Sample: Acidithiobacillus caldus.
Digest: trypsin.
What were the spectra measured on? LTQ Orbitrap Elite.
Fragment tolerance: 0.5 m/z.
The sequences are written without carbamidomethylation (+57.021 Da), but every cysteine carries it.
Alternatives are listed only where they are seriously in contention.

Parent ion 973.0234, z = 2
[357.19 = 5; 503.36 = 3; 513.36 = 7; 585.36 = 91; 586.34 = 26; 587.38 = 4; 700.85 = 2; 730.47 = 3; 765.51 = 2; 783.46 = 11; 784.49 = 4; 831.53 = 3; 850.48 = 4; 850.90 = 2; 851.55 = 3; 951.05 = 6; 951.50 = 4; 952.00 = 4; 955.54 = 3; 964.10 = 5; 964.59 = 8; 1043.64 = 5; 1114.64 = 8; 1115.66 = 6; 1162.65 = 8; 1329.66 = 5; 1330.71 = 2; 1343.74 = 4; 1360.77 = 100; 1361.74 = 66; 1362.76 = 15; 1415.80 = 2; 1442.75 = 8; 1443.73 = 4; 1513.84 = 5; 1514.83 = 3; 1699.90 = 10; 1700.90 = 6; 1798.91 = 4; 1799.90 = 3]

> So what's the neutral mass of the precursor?
Take the m/z, subtract 1.00728, multiply what remains by 2, and you get 1944.032 Da.

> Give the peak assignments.
- y13, 1360.77
- b5, 585.36
- y13 isotope, 1361.74
- b5 isotope, 586.34
- b7, 783.46
- b16, 1699.90
- y11, 1162.65
- b10, 1114.64
- b13, 1442.75
- b16 isotope, 1700.90
- b10 isotope, 1115.66
- b14, 1513.84
- b9, 1043.64
- precursor-H2O++, 964.10
- b12, 1329.66
- b17, 1798.91
- b13 isotope, 1443.73
- y13-NH3, 1343.74
- b16++, 850.48
- b7 isotope, 784.49
- b17 isotope, 1799.90
- y5, 503.36
- b14 isotope, 1514.83
- y8, 831.53
- b12 isotope, 1330.71
- b7-H2O, 765.51

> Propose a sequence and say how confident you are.
VTRIDPTPYASQIAGEVK
Confidence in the match: 99%

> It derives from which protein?
3-oxoacyl-[acyl-carrier-protein] synthase 2 (BAE27_00515, A0A1E7YRC1), residues 37 to 54.

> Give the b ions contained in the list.
b5, b7, b9, b10, b12, b13, b14, b16 and b17.

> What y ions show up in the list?
y5, y8, y11 and y13.

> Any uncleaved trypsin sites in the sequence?
Yes: after R3 (1 in all).